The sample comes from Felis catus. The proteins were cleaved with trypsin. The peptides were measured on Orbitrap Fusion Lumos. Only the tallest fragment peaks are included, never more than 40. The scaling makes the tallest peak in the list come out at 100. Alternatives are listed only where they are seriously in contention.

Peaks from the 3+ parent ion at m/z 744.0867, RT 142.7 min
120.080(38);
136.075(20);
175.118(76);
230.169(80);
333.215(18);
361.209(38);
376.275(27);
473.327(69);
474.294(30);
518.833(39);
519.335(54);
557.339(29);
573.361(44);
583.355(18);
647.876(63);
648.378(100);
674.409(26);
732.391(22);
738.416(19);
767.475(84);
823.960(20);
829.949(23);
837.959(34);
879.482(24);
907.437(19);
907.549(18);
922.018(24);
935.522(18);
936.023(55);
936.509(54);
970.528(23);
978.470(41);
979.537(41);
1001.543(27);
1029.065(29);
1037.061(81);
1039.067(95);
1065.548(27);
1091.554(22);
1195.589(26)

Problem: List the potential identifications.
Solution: [TMT6plex]-MLVTFDEELRPLPVSVR [0.99]

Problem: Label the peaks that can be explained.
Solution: 175.118 (y(1)), 557.339 (y(5)), 767.475 (y(7)), 518.833 (y(9)++), 583.355 (y(10)++), 647.876 (y(11)++), 361.209 (b(1)), 474.294 (b(2)), 573.361 (b(3)), 674.409 (b(4)), 936.509 (b(6)), 1065.548 (b(7)), 732.391 (b(10)++), 935.522 (b(14)++), 970.528 (b(15)-NH3++), 333.215 (a(1)), 738.416 (prec-NH3+++), 120.080 (immonium F), 230.169 (whole tag), 648.378 (y(11)++ isotope)

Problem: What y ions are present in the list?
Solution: y1, y5, y7, y9, y10 and y11.

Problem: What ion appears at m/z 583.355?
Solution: Ion y(10)++ is the peak at m/z 583.355: the last 10 residues (ELRPLPVSVR), charge 2+.

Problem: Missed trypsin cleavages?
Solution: It has none.